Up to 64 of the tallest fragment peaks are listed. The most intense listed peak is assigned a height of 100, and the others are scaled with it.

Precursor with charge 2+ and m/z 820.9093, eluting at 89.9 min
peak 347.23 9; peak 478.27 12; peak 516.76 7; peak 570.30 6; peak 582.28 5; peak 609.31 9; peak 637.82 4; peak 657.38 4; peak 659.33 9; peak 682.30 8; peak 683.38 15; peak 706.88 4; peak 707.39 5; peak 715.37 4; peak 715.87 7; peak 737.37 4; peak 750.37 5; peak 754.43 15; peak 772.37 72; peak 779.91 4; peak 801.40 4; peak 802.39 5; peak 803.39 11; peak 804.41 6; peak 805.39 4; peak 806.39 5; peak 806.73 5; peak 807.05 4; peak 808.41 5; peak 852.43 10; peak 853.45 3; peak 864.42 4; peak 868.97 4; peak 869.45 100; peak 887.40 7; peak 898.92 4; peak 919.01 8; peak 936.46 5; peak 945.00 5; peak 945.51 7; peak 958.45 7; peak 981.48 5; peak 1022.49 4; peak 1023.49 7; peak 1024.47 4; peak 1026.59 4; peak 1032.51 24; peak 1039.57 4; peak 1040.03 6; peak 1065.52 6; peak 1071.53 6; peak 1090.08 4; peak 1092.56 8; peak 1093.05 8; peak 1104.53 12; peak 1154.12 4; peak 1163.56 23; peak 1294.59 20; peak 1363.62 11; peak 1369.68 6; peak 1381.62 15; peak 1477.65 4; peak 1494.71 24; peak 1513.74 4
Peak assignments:
y3 +SLK: 347.23
y4 +M: 478.27
y5 +M: 609.31
y6 +Y: 772.37
y7 +D: 887.40
y9 +LA: 1071.53
y12 +LNA: 1369.68
b5: 570.30
b6 +L: 683.38
b8 +AD: 869.45
b9 +Y: 1032.51
b9++: 516.76
b10 +M: 1163.56
b10++: 582.28
b11 +M: 1294.59
b12 +S: 1381.62
b13 +L: 1494.71
b8-NH3: 852.43
b12-H2O: 1363.62
b12-H2O++: 682.30
Best hit: RDLNALADYMMSLK, 0.99
Modifications: none
Precursor error: -1.3 ppm
Explained intensity: 61%
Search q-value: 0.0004
Residues whose order the peaks leave open: R1-D2, L3-A5

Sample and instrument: Recorded for this sample: organism: acid mine drainage microbial community; material: biofilm; time: time point 0; setting: laboratory bioreactor, 40 °C, aerobic. Digestion protease: trypsin. Mass spectrometer LTQ Orbitrap Velos, fragmentation CID.